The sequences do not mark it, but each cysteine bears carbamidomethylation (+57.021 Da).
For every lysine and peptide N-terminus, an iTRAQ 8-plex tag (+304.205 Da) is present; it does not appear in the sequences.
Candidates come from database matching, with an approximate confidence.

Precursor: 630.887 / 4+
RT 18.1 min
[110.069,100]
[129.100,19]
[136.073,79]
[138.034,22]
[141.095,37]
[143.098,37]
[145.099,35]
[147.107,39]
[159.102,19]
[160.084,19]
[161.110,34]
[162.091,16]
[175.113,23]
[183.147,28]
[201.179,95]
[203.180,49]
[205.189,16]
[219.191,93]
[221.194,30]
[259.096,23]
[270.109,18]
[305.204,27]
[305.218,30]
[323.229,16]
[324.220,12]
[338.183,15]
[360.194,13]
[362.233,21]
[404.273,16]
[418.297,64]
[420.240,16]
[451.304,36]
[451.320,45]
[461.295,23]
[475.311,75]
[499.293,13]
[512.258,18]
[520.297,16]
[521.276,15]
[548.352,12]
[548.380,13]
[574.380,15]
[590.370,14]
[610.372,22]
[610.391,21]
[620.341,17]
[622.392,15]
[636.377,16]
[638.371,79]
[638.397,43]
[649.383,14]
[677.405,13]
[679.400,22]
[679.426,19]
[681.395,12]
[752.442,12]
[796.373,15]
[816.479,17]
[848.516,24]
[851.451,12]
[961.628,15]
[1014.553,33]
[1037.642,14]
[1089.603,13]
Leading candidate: IGYPILIKPTHGGGGK
Confidence: 99%
Formula: C96[13C]21H194N29[15N]3O28
Cleavages seen: 8 of 15
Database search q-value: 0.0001
From protein: Methylcrotonoyl-CoA carboxylase subunit alpha (Ahy_A02g008765, A0A445EFE9)
Position in protein: 201-216
Organism: Arachis hypogaea
Order not shown by the fragments: P4-I5, L6-K8, P9-H11
Ion assignments: 110.07: imm(H), 638.37: b(3), 136.07: imm(Y), 475.31: b(2), 418.30: b(1), 451.32: y(1), 1014.55: y(8), 848.52: b(5), 679.40: y(5), 610.39: a(3), 622.39: y(4)

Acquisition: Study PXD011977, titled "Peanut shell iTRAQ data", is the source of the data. This sample is of Arachis hypogaea origin. The sample: run type: fraction series; material: shell; extract: high-pH reversed-phase peptide fraction; itraq channels: mixed treatment conditions. Protein digestion was performed with trypsin. MS instrument: TripleTOF 5600.